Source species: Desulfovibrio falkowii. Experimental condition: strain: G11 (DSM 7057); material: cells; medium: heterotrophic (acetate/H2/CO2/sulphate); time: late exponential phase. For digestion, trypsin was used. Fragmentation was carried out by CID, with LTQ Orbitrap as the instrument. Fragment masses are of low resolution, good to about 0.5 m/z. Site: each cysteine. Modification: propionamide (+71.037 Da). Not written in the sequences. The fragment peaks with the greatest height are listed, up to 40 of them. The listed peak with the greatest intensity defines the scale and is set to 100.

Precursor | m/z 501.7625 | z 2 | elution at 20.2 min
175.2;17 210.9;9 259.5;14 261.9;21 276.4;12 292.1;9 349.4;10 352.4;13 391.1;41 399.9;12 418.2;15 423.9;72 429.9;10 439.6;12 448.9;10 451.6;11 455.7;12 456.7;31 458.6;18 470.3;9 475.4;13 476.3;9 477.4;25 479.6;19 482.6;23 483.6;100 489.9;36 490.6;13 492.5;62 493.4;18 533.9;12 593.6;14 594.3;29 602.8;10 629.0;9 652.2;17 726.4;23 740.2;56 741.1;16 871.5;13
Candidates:
#1 EQLAAVESR	high, 95%
Elemental formula: C41H71N13O16
Bond coverage: 4 of 8
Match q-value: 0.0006
Fragment assignments:
ion	m/z
b4-H2O	423.9
precursor-H2O²⁺	492.5
y3	391.1
y4	489.9
b6-H2O	594.3
y2	261.9
y1	175.2